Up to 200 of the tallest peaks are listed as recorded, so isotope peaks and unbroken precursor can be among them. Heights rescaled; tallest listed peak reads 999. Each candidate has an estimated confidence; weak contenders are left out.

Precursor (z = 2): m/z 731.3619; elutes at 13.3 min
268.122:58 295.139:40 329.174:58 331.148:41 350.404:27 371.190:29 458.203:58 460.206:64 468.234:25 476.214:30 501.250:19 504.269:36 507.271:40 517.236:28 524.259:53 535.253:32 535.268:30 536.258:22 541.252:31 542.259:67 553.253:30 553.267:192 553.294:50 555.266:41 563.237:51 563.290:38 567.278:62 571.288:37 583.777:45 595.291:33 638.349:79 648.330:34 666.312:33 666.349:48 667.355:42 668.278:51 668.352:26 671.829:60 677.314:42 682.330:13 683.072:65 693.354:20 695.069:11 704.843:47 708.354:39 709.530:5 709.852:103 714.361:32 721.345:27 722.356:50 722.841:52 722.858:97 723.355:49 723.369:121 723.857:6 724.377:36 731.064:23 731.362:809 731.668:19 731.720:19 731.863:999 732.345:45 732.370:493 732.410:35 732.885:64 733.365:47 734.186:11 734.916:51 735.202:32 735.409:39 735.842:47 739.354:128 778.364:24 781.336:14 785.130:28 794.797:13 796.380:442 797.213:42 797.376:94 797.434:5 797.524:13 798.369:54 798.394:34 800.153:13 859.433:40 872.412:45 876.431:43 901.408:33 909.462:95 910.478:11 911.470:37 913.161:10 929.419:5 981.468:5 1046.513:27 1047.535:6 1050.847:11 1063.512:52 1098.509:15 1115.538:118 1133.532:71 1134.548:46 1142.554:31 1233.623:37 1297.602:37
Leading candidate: TQVSHIGPGTYSSK [90%]
Mods: none | Molecular formula: C63H100N18O22 | Monoisotopic mass: 1460.7260 Da | Intensity explained: 61% | Bonds covered: 5 of 13 | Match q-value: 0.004 | Measured neutral mass: 1460.709 Da
Peak identities:
- b3, 329.174
- b5-H2O, 535.253
- b5-H2O isotope, 536.258
- b5, 553.267
- y11++, 567.278
- b6, 666.349
- b6 isotope, 667.355
- b6 2nd isotope, 668.352
- y13-H2O++, 671.829
- y7-H2O, 721.345
- precursor-H2O++, 722.356
- precursor-NH3++, 722.858
- precursor-NH3++ isotope, 723.355
- b7, 723.369
- precursor-NH3++ 2nd isotope, 723.857
- b7 isotope, 724.377
- precursor++, 731.362
- precursor++ isotope, 731.863
- precursor++ 2nd isotope, 732.370
- y7, 739.354
- y8-H2O, 778.364
- y8, 796.380
- y8 isotope, 797.376
- b9-H2O, 859.433
- y9, 909.462
- y10, 1046.513
- y11-H2O, 1115.538
- b13-H2O, 1297.602

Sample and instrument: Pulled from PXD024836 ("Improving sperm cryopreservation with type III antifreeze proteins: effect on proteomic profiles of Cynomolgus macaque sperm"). Sample details: organism: Macaca fascicularis; material: sperm. The protein sample was treated with trypsin for digestion. These spectra were measured on timsTOF Pro.